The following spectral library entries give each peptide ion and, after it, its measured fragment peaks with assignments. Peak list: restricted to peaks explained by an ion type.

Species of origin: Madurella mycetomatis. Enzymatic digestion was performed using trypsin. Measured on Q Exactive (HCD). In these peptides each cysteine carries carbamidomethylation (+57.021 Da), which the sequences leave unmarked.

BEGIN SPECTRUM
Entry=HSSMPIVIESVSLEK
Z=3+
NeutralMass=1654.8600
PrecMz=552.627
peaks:
    904.501(20) (y8)
    791.412(40) (y7)
    752.374(30) (b7)
    734.368(10) (b7-18)
    724.384(14) (a7)
    662.374(38) (y6)
    653.307(76) (b6)
    635.293(22) (b6-18)
    625.312(20) (b12-18^2+)
    575.339(13) (y5)
    540.226(13) (b5)
    522.213(11) (b5-18)
    476.271(48) (y4)
    443.171(100) (b4)
    425.161(31) (b4-18)
    415.175(15) (a4)
    330.167(12) (int IES)
    312.127(30) (b3)
    294.118(15) (b3-18)
    276.155(18) (y2)
    274.138(10) (int SVS)
    258.144(30) (y2-18)
    256.129(18) (int SVS-18)
    243.134(24) (int IE)
    225.098(34) (b2)
    215.140(13) (int IE-28)
    211.144(13) (int PI)
    207.087(8) (b2-18)
    201.123(35) (int SL)
    187.108(16) (int SV)
    183.149(21) (int PI-28)
    183.113(9) (int SL-18)
    173.128(28) (int SL-28)
    159.112(8) (int SV-28)
    147.113(17) (y1)
END SPECTRUM
Confidence in the match: firm

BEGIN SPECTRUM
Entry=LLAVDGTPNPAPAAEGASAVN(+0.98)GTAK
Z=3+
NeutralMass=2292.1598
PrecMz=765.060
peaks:
    1244.620(48) (y14)
    881.466(25) (b9)
    876.441(48) (y10)
    748.379(35) (y8)
    661.342(21) (y7)
    622.809(19) (y14^2+)
    590.314(23) (y6)
    491.246(100) (y5)
    376.220(35) (y4)
    369.179(33) (int PAAE)
    298.213(35) (b3)
    283.140(44) (int NPA)
    240.134(25) (int APA)
    227.175(30) (b2)
    218.150(38) (y2)
    201.123(21) (y2-17)
    199.180(37) (a2)
    147.113(41) (y1)
END SPECTRUM
Confidence in the match: firm

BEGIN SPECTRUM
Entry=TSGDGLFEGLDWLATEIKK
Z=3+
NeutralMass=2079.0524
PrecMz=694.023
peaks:
    1273.725(51) (y11)
    1103.604(58) (y9)
    988.564(29) (y8)
    802.495(35) (y7)
    689.423(63) (y6)
    618.381(41) (y5)
    334.138(26) (int FEG)
    286.138(34) (int DGL)
    277.119(26) (int FE)
    275.208(40) (y2)
    249.123(31) (int FE-28)
    231.097(22) (int TE)
    228.099(26) (b3-18)
    189.087(30) (b2)
    161.092(61) (a2)
    159.092(100) (immonium W)
    147.112(20) (y1)
END SPECTRUM
Confidence in the match: firm